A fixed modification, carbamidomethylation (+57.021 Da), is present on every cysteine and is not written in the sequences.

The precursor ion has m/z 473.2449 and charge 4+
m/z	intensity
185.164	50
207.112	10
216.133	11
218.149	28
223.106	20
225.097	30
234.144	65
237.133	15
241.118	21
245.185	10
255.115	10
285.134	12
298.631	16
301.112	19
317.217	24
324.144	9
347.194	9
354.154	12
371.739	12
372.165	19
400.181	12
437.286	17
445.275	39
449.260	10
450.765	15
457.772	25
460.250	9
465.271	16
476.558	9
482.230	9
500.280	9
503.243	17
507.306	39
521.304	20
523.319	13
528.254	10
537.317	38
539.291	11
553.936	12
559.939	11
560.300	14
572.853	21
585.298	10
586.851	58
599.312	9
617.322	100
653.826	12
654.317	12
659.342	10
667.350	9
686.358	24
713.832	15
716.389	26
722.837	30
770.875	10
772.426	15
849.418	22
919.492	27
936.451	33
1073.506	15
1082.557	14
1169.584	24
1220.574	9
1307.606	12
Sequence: LVHSFHSYFLRPGDSK [high]
Error: -4.2 ppm
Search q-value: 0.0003
What each peak is: 234.144 y2; 185.164 a2; 919.492 y8; 1169.584 y10; 372.165 internal HSF; 503.243 y5; 772.426 y7; 1082.557 y9; 653.826 y11²⁺; 354.154 internal HSF-H2O; 559.939 y14³⁺; 216.133 y2-H2O; 659.342 y6; 585.298 y10²⁺; 770.875 y13²⁺; 460.250 y8²⁺

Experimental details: The peptides result from digestion with trypsin. Mass spectrometer Orbitrap Fusion Lumos, fragmentation HCD.